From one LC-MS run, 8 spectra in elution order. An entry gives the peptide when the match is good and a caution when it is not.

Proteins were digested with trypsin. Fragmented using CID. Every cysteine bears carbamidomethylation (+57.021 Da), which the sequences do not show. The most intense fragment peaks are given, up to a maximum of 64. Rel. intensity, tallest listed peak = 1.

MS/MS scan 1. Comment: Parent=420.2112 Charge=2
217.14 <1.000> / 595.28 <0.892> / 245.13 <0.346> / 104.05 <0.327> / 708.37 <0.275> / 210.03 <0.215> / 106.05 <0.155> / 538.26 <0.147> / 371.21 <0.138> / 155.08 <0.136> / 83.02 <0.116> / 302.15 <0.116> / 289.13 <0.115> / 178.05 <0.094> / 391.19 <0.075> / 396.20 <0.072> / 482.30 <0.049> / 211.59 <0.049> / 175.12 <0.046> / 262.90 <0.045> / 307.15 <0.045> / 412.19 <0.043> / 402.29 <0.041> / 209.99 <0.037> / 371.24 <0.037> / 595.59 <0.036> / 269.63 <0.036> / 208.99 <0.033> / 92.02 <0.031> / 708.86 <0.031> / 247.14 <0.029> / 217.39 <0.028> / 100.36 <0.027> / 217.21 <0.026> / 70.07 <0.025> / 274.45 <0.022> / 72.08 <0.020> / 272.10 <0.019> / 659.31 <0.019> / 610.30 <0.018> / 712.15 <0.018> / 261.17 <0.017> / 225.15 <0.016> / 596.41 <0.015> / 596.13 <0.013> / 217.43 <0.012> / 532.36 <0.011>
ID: MLGFSER
Reliability: 90%
Explained intensity: 64%
Peak annotations: imm M at 104.05 | y(1) at 175.12 | a(2) at 217.14 | b(2) at 245.13 | y(4)²⁺ at 269.63 | b(3) at 302.15 | y(3) at 391.19 | y(4) at 538.26 | y(5) at 595.28 | y(6) at 708.37

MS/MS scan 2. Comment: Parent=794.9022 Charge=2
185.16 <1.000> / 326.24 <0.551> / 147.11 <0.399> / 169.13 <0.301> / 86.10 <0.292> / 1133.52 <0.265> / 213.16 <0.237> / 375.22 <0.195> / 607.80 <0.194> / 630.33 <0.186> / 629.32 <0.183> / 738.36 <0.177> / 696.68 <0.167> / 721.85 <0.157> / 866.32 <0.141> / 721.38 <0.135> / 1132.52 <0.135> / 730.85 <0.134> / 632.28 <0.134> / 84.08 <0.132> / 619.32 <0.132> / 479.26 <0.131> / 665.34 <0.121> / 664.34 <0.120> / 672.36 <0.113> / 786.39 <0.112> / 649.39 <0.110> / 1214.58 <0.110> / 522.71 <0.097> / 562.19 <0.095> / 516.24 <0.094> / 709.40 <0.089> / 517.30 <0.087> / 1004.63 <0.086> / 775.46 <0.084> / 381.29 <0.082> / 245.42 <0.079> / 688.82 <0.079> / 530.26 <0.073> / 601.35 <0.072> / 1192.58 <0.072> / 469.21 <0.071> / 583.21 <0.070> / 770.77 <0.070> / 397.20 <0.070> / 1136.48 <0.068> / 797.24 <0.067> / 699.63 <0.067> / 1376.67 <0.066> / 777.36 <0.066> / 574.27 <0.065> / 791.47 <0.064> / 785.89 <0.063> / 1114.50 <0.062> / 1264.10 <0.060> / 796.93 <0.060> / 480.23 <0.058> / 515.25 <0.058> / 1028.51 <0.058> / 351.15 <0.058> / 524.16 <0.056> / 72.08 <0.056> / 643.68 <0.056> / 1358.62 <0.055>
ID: IVLMPVHTDADIDK with a sodium ion in place of a proton (+21.982 Da); the site is not settled
Reliability: 90%
Peak annotations: imm V at 72.08 | imm K-NH3 at 84.08 | imm L/I at 86.10 | y(1) at 147.11 | a(2) at 185.16 | b(2) at 213.16 | b(3) at 326.24 | y(3) at 375.22 | b(11)²⁺ at 607.80 | y(11)²⁺ at 632.28 | b(12)²⁺ at 664.34 | y(12)²⁺ at 688.82 | b(13)²⁺ at 721.85 | y(13)²⁺ at 738.36 | p-H2O²⁺ at 785.89 | p-NH3²⁺ at 786.39 | b(9) at 1028.51 | y(10)-H2O at 1114.50 | y(10) at 1132.52 | b(11) at 1214.58 | y(12)-H2O at 1358.62 | y(12) at 1376.67

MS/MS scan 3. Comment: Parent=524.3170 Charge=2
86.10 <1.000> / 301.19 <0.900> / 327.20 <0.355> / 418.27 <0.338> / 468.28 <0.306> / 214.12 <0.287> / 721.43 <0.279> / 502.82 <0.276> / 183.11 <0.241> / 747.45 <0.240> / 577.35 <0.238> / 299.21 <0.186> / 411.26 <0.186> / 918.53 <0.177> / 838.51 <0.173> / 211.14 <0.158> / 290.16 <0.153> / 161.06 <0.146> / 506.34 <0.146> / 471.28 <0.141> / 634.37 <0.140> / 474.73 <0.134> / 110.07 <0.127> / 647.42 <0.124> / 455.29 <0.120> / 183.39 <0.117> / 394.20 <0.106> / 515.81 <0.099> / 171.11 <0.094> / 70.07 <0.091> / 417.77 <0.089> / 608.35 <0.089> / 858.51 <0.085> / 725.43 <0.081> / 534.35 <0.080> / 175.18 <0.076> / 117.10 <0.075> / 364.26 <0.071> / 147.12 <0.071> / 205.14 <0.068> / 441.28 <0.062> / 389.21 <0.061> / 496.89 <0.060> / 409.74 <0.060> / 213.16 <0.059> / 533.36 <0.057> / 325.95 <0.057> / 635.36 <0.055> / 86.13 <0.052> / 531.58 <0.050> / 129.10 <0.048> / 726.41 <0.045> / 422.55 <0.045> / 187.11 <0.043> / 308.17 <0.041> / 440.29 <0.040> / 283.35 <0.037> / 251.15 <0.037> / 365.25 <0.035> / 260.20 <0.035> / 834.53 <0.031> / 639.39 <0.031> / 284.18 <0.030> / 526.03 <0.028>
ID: (+43.01)-GLILHGLPGK
Reliability: 85%
Competing matches: anything else [15%]
Explained intensity: 50%
Peak annotations: imm P at 70.07 | imm L/I at 86.10 | imm H at 110.07 | y(1)-H2O at 129.10 | y(2)-NH3 at 187.11 | internal LP at 211.14 | b(2) at 214.12 | a(3) at 299.21 | y(3) at 301.19 | internal LHG at 308.17 | b(3) at 327.20 | y(8)²⁺ at 417.77 | b(4) at 440.29 | p-NH3²⁺ at 515.81 | b(5) at 577.35 | y(6) at 608.35 | b(6) at 634.37 | y(7) at 721.43 | b(7) at 747.45 | y(8) at 834.53

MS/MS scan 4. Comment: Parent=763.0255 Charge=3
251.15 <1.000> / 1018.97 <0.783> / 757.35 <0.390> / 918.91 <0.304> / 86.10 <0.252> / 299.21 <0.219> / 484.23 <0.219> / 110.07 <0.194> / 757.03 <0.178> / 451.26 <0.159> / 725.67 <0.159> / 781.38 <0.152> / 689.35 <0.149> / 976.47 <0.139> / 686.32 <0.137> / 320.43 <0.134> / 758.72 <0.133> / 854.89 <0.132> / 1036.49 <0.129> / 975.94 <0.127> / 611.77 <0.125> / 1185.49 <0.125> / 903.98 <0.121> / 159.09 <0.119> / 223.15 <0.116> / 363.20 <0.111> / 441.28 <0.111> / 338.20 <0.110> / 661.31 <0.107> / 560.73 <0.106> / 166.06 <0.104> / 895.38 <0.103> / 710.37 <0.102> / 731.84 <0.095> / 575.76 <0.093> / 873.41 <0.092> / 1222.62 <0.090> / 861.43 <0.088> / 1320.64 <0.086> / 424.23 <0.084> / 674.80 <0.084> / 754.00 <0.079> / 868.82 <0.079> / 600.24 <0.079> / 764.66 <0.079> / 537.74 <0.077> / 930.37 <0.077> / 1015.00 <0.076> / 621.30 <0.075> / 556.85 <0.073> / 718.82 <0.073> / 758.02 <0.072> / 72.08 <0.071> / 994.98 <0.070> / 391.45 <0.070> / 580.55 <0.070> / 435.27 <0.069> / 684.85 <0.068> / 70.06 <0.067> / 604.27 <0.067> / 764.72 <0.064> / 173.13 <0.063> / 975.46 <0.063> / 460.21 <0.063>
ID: IHSIEAAEYNGIWPTSSFSR and a sodium ion in place of a proton (+21.982 Da), position not fixed by the fragments
Reliability: 40%
Competing matches: anything else [60%]
Peak annotations: imm P at 70.06 | imm L/I at 86.10 | imm H at 110.07 | imm W at 159.09 | a(2) at 223.15 | b(2) at 251.15 | b(4) at 451.26 | y(8)²⁺ at 484.23 | b(10)²⁺ at 575.76 | b(11)²⁺ at 604.27 | p-H2O³⁺ at 757.03 | p-NH3³⁺ at 757.35 | y(7) at 781.38 | b(8) at 873.41 | y(16)²⁺ at 918.91 | y(17)²⁺ at 975.46 | y(18)²⁺ at 1018.97 | b(12) at 1320.64

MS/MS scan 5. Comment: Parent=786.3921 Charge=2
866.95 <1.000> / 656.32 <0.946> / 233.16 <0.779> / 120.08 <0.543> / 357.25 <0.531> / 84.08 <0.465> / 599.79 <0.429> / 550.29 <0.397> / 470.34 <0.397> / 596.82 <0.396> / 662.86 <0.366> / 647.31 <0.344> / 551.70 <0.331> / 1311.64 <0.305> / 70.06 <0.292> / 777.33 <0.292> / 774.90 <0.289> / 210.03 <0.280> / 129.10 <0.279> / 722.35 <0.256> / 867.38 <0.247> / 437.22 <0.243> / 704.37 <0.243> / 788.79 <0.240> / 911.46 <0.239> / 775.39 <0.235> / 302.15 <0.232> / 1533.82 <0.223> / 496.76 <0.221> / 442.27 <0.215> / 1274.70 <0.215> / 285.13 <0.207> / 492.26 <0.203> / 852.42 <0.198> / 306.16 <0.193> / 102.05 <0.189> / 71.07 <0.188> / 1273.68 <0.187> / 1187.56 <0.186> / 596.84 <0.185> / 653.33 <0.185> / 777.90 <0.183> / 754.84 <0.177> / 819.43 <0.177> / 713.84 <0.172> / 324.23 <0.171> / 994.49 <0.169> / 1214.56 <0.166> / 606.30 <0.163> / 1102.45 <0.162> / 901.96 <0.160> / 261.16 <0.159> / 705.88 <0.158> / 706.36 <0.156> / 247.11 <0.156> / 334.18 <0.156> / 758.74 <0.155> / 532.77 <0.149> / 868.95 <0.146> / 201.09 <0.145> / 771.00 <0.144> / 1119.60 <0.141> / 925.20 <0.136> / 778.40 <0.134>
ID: FLPGYAAGASELPLK + a calcium ion in place of two protons (+37.947 Da) (site open)
Reliability: 40%
Competing matches: anything else [60%]
Peak annotations: imm P at 70.06 | imm K-NH3 at 84.08 | imm F at 120.08 | a(2) at 233.16 | b(2) at 261.16 | y(3) at 357.25 | y(4) at 470.34 | y(13)-H2O²⁺ at 647.31 | y(13)²⁺ at 656.32 | y(6)-H2O at 706.36 | y(8) at 852.42 | y(10) at 994.49 | b(11) at 1102.45 | y(12) at 1214.56 | y(13) at 1311.64

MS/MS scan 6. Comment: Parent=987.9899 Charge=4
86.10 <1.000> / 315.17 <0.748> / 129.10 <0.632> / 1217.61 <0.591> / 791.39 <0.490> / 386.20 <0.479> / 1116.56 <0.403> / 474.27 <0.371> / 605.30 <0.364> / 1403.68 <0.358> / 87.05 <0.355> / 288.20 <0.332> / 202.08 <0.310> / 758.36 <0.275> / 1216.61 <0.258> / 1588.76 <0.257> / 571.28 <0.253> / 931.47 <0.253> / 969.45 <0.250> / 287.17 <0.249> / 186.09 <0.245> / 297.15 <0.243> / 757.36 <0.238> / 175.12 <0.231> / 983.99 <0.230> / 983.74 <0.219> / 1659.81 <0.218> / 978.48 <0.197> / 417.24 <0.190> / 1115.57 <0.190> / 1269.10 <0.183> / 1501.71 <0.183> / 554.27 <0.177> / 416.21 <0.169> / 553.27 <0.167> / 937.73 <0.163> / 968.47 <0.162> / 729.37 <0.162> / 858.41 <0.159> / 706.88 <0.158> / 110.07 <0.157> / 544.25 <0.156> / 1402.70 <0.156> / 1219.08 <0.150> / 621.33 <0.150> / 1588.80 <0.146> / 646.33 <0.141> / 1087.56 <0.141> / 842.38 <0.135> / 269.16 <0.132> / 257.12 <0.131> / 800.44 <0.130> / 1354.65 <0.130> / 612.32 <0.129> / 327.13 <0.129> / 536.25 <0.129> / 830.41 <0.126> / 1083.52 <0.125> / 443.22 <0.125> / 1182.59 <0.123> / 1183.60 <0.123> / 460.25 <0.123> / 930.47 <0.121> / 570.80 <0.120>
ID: no peptide assigned

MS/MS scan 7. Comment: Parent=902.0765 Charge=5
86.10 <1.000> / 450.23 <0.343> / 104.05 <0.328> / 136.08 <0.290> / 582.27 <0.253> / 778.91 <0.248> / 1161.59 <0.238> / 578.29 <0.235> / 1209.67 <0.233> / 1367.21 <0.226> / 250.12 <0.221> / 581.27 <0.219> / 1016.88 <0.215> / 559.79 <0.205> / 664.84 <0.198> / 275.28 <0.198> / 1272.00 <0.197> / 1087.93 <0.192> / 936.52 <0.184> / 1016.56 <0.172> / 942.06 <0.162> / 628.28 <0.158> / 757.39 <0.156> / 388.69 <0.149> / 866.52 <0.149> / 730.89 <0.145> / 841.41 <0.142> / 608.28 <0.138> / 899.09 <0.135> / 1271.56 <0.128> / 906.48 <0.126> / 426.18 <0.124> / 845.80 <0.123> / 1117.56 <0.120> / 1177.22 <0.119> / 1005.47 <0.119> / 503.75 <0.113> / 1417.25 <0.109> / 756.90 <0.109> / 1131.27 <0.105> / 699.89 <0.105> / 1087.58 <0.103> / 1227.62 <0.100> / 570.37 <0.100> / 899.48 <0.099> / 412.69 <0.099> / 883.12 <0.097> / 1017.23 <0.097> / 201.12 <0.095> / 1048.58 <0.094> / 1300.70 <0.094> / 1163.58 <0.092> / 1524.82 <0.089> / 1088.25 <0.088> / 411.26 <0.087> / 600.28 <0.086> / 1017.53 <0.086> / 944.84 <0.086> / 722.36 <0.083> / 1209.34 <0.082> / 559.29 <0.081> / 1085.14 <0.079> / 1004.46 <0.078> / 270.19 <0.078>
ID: IRNDDLNYIQTLLTVSLTLHLLQADEHTLPIAADLMTSSR at M+1
Reliability: 65%
Competing matches: IRNDDLNYIQTLLTVSLTLHLLQ(+0.98)ADEHTLPIAADLMTSSR [10%]; IRNDDLNYIQ(+0.98)TLLTVSLTLHLLQADEHTLPIAADLMTSSR [10%]; anything else [15%]
Peak annotations, assuming the first: imm L/I at 86.10 | imm M at 104.05 | imm Y at 136.08 | b(2) at 270.19 | b(7)-NH3²⁺ at 412.69 | y(4) at 450.23 | b(9)²⁺ at 559.29 | b(9)²⁺ M+1 at 559.79 | y(5) at 581.27 | b(11)-H2O²⁺ at 664.84 | y(14)²⁺ at 756.90 | y(14)²⁺ M+1 at 757.39 | b(7) at 841.41 | y(26)³⁺ at 944.84 | b(8) at 1004.46 | b(8) M+1 at 1005.47 | y(30)³⁺ at 1087.58 | b(9) at 1117.56 | y(11) at 1161.59 | b(32)³⁺ at 1209.34 | b(32)³⁺ M+1 at 1209.67 | b(10)-H2O at 1227.62 | y(25)²⁺ at 1367.21

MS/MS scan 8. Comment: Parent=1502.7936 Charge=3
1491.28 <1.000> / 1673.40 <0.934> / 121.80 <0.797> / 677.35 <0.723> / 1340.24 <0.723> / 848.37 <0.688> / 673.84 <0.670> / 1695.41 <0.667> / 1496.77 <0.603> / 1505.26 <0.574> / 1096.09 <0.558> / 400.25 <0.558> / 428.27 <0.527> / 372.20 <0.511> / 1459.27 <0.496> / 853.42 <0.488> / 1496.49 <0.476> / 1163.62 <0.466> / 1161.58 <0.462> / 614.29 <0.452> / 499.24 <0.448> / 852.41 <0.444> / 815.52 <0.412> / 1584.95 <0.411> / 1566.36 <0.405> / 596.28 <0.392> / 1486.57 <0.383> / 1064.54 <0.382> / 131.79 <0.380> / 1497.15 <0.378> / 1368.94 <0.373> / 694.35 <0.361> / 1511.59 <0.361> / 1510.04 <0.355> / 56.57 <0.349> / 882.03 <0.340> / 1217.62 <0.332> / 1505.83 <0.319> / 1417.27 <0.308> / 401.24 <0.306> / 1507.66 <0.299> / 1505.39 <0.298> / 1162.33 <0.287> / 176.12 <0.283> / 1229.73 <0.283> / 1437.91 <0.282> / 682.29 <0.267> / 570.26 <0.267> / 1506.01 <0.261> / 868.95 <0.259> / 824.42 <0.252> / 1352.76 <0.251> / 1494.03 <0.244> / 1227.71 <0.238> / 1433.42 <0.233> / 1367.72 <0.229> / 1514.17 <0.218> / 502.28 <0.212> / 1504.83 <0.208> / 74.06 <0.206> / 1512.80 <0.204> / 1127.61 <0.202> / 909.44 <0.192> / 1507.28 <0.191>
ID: IRNDDLNYIQTLLTVSLTLHLLQ(+0.98)ADEHTLPIAADLMTSSR
Reliability: 35%
Competing matches: IRNDDLNYIQTLLTVSLTLHLLQADEHTLPIAADLMTSSR at M+1 [15%]; anything else [50%]
Peak annotations, assuming the first: internal LTVS at 401.24 | b(5)-H2O at 596.28 | b(5) at 614.29 | b(11)²⁺ at 673.84 | y(6) at 694.35 | y(10) at 1064.54 | y(11) at 1161.58 | b(23)²⁺ at 1340.24 | y(25)²⁺ at 1367.72 | y(27)-NH3²⁺ at 1459.27 | p-H2O³⁺ at 1496.77 | y(14) at 1512.80 | b(29)²⁺ at 1673.40 | y(31)²⁺ at 1695.41